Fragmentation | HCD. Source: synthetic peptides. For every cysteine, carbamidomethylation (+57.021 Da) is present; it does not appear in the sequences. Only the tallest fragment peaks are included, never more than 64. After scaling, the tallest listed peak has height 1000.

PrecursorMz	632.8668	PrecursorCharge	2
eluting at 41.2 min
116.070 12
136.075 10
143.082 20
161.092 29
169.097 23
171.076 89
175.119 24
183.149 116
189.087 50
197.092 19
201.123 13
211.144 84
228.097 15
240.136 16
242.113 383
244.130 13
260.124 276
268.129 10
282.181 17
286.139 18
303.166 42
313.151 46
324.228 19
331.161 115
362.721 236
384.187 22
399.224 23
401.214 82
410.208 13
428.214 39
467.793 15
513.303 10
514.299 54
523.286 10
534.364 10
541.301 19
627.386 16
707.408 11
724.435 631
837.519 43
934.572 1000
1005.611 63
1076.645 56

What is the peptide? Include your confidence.
STAAPIPILPER
Certainty: 99%
Next best: none in contention

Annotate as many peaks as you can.
175.119,y1+
401.214,y3+
514.299,y4+
627.386,y5+
724.435,y6+
362.721,y6++
837.519,y7+
934.572,y8+
467.793,y8++
1005.611,y9+
1076.645,y10+
189.087,b2+
260.124,b3+
331.161,b4+
428.214,b5+
541.301,b6+
384.187,y3-NH3+
707.408,y6-NH3+
171.076,b2-H2O+
242.113,b3-H2O+
313.151,b4-H2O+
410.208,b5-H2O+
523.286,b6-H2O+
161.092,a2+
303.166,a4+
513.303,a6+
143.082,int AA
169.097,int AP
183.149,int PI-CO
211.144,int PI
240.136,int AAP
244.130,int TAA
282.181,int API
324.228,int IPI
534.364,int PIPIL

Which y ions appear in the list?
y1, y3, y4, y5, y6, y7, y8, y9 and y10.

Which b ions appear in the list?
b2, b3, b4, b5 and b6.